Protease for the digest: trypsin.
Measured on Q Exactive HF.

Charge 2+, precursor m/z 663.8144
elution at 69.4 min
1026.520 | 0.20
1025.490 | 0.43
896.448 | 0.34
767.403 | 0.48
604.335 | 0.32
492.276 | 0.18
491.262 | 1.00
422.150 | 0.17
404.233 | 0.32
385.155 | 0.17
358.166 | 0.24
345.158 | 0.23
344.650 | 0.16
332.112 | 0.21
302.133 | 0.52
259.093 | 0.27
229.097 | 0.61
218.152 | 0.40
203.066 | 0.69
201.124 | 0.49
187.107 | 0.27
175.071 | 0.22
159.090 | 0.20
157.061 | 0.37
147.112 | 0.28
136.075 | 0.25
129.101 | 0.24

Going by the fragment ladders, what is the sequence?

Precursor m/z 663.8144 at 2+ works out to 1325.614 Da neutral mass.

The y series is read from the C-terminus and starts from water plus a proton (19.018):
y1 147.112: +128.094 = K
y2 218.152: +71.040 = A
y3 404.233: +186.081 = W
y4 491.262: +87.029 = S
y5 604.335: +113.073 = L/I
y6 767.403: +163.068 = Y
y7 896.448: +129.045 = E
y8 1025.490: +129.042 = E
Last y ion to MH+: 301.13 = a gap, not read here

b fragments, read from the N-terminus, starting with one proton (1.007):
b2 203.066: +202.059 = a gap that fits A + M, or D + S (order open)
b3 302.133: +99.067 = V

These singly charged ions give only part of the sequence: (202.059 Da)VEEYLSWAK. I and L are not distinguished.

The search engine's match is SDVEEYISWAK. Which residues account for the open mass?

SD weighs 202.059, for the gap of 202.059.
The whole peptide comes to 1325.614 Da, against 1325.614 measured.

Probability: 0.99
Peak annotations:
147.112,y1
218.152,y2
404.233,y3
491.262,y4
604.335,y5
767.403,y6
896.448,y7
1025.490,y8
203.066,b2
302.133,b3
129.101,y1-H2O
201.124,y2-NH3
175.071,a2
259.093,internal EE
136.075,immonium Y
159.090,immonium W